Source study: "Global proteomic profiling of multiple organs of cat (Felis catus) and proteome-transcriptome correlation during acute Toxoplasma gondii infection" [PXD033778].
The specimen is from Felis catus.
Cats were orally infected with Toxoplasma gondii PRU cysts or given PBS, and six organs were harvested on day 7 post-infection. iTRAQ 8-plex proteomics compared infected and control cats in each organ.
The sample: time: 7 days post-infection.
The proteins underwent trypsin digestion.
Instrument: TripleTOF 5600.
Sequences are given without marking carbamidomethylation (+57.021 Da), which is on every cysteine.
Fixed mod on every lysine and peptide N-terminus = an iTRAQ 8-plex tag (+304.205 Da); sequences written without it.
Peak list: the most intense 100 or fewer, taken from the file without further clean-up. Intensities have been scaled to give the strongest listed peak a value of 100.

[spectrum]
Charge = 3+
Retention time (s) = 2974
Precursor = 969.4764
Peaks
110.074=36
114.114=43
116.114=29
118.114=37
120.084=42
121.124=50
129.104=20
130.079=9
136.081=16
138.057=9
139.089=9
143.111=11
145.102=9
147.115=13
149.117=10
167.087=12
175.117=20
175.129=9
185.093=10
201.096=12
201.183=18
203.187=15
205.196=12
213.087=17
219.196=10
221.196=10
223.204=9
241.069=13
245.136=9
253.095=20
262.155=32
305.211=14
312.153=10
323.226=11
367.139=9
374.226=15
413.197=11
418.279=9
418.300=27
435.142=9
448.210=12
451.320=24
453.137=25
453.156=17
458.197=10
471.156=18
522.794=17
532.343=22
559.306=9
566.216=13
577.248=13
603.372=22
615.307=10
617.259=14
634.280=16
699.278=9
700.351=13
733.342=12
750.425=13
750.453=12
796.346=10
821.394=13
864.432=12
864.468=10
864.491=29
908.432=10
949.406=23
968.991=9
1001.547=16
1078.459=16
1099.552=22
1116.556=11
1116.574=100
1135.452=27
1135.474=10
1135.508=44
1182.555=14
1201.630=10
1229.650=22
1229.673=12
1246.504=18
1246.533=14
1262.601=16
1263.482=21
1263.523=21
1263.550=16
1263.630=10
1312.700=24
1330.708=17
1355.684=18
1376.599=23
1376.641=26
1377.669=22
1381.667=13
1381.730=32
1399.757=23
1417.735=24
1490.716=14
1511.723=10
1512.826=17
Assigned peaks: 175.117 is y1, 262.155 is y2, 448.210 is y4, 577.248 is y5, 634.280 is y6, 733.342 is y7, 949.406 is y9, 1078.459 is y10, 1135.474 is y11, 1263.550 is y12, 1376.641 is y13, 418.300 is b1, 532.343 is b2, 603.372 is b3, 750.453 is b4, 864.491 is b5, 1001.547 is b6, 1116.574 is b7, 1229.650 is b8, 1330.708 is b9, 1417.735 is b10, 617.259 is y6-NH3, 1246.504 is y12-NH3, 1099.552 is b7-NH3, 1312.700 is b9-H2O, 1512.826 is b11-H2O, 367.139 is int. NHD, 110.074 is imm(H), 305.211 is whole tag, 114.114 is reporter, 116.114 is reporter, 118.114 is reporter
Sequence: INAFNHDITSLIQGEESVGEGESR
ID confidence: almost certain
Competing matches: none
Formula: C116[13C]7H196N35[15N]O45
Calculated mass: 2905.4360 Da
Precursor mass error: -9.9 ppm
Intensity explained: 42%
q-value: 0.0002
Species: Felis catus
Observed mass: 2905.407 Da